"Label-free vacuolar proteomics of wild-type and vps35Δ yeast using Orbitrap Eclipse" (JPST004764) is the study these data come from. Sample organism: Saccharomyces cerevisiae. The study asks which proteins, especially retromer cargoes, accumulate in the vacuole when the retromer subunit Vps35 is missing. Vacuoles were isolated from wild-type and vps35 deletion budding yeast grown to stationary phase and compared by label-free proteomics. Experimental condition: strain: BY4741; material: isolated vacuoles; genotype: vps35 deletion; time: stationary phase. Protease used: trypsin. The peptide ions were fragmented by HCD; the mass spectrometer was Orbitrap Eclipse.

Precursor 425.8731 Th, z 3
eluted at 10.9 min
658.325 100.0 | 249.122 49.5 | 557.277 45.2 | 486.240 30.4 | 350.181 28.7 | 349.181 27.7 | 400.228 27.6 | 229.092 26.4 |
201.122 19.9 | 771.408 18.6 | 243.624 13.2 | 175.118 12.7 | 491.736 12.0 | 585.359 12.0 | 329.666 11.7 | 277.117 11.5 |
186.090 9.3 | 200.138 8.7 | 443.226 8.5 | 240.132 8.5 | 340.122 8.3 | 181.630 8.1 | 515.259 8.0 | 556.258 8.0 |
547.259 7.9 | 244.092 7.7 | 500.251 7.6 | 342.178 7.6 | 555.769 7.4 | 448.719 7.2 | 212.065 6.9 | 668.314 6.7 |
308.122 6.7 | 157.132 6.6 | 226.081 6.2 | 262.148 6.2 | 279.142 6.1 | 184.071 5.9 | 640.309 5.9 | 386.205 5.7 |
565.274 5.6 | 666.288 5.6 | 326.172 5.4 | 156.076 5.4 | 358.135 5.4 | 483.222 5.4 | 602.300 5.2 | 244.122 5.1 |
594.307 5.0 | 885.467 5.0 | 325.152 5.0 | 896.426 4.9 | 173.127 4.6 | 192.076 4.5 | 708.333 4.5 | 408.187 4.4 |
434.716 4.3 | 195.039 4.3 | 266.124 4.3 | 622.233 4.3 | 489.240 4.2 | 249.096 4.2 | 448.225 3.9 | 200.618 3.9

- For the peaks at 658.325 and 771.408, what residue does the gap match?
  The peaks are 113.083 apart, matching leucine or isoleucine (L/I) with residue mass 113.084.

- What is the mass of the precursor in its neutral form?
  By the relation M = (m/z − 1.00728) × 3, M is 1274.597 Da.

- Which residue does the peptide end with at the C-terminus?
  Arginine, symbol R.

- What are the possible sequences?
  FENNITAHSSR (99%)

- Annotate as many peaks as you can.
  175.118 y1
262.148 y2
349.181 y3
486.240 y4
243.624 y4 2+
557.277 y5
279.142 y5 2+
658.325 y6
329.666 y6 2+
771.408 y7
386.205 y7 2+
443.226 y8 2+
500.251 y9 2+
277.117 b2
640.309 y6-H2O
434.716 y8-NH3 2+
491.736 y9-NH3 2+
555.769 y10-H2O 2+
556.258 y10-NH3 2+
249.122 a2
226.081 internal-EN-H2O
229.092 internal-NN
244.092 internal-EN
340.122 internal-ENN-H2O
342.178 internal-NNI
358.135 internal-ENN

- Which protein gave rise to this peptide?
  Putative metabolite transport protein YDL199C (YDL199C, Q12407), residues 56 to 66.

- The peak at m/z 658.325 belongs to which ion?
  For m/z 658.325, the assignment is y6: the last 6 residues (TAHSSR), charge 1+.

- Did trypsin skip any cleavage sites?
  None were missed.